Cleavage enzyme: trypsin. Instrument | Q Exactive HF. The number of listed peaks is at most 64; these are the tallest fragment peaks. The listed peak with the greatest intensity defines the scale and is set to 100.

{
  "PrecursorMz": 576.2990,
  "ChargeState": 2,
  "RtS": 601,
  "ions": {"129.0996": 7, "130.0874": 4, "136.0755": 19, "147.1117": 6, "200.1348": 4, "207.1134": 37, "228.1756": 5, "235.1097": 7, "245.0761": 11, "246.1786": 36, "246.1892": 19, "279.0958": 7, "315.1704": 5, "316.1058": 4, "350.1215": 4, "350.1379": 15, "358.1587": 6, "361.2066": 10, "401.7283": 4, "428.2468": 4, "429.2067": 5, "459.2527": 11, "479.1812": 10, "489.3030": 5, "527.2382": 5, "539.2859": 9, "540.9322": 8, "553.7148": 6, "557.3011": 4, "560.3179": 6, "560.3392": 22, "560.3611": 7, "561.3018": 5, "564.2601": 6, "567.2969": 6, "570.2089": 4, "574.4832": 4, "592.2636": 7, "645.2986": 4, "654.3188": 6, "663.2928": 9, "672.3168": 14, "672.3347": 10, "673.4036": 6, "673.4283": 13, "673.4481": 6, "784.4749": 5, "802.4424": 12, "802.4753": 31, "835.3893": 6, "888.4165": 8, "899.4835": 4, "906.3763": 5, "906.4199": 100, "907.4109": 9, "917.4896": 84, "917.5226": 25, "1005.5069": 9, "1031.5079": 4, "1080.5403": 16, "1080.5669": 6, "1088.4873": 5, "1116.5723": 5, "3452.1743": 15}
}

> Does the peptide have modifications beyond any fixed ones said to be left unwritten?
No, there is none to report.

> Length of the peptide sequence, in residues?
The peptide has 10 residues.

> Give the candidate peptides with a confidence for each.
1. AYDEIAKDVK (confidence 99%)

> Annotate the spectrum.
147.1117 y1 | 246.1786 y2 | 361.2066 y3 | 489.3030 y4 | 560.3392 y5 | 673.4283 y6 | 802.4753 y7 | 917.4896 y8 | 459.2527 y8++ | 1080.5669 y9 | 235.1097 b2 | 350.1379 b3 | 479.1812 b4 | 592.2636 b5 | 663.2928 b6 | 906.4199 b8 | 1005.5069 b9 | 130.0874 y1-NH3 | 899.4835 y8-H2O | 645.2986 b6-H2O | 888.4165 b8-H2O | 207.1134 a2 | 567.2969 p-H2O++ | 245.0761 int DE | 136.0755 imm. Y

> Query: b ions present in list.
b2, b3, b4, b5, b6, b8 and b9.

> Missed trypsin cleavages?
The sequence shows 1: after K7.